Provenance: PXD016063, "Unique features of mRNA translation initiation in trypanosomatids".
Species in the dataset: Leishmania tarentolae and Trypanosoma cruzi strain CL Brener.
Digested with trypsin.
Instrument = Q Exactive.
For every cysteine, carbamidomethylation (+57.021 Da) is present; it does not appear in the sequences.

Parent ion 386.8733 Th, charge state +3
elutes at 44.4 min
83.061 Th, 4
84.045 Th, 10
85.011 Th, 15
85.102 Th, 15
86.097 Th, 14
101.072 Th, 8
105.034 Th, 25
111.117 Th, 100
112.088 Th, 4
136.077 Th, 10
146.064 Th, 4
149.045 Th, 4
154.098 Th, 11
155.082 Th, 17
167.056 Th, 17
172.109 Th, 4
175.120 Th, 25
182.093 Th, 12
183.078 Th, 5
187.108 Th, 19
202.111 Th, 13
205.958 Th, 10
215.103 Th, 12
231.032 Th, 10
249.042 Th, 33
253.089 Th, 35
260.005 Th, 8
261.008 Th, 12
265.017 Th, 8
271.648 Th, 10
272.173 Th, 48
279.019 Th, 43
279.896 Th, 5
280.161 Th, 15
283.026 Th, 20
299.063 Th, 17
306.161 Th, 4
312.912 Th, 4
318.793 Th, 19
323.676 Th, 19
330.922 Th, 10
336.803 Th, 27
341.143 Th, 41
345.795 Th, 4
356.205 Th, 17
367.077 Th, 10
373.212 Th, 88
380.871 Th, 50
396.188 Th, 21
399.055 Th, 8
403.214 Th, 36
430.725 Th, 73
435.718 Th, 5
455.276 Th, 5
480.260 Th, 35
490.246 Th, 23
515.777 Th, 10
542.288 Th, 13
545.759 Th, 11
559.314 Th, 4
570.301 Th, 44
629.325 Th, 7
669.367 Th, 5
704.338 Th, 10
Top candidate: not identified